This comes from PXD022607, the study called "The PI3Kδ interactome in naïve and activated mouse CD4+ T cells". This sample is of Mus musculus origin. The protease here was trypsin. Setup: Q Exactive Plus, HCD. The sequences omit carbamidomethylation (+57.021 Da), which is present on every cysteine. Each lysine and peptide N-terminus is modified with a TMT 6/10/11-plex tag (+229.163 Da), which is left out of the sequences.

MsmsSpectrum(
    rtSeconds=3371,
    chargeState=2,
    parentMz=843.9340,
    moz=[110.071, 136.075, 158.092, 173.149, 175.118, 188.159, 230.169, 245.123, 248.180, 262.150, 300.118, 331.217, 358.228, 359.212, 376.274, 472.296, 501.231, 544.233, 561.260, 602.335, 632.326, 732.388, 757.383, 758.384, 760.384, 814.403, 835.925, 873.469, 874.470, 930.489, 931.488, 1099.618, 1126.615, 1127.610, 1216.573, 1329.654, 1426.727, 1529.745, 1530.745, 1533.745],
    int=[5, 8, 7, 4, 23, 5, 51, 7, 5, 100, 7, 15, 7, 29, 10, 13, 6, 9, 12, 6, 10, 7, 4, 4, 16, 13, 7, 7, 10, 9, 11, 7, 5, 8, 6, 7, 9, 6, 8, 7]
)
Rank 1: ELCQLGPVPSDSR
Confidence: 0.99
Lower-ranked matches: none in contention
Elemental formula: C68[13C]4H120N19[15N]O24S
Precursor error: -4.5 ppm
Matched intensity: 70%
Cleavages seen: 9 of 12
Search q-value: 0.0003
Source protein: Protein unc-13 homolog D (Unc13d, B2RUP2)
Protein positions: 564-576
Taxon: Mus musculus
Neutral mass: 1685.853 Da
Marked peaks: 262.150 = y2; 230.169 = whole tag; 359.212 = b1; 175.118 = y1; 760.384 = b4; 331.217 = a1; 472.296 = b2; 814.403 = y8; 561.260 = y5; 632.326 = b3; 544.233 = y5-NH3; 930.489 = b6; 732.388 = a4; 873.469 = b5; 245.123 = y2-NH3; 300.118 = int. PSD; 158.092 = y1-NH3; 1126.615 = b8; 757.383 = y7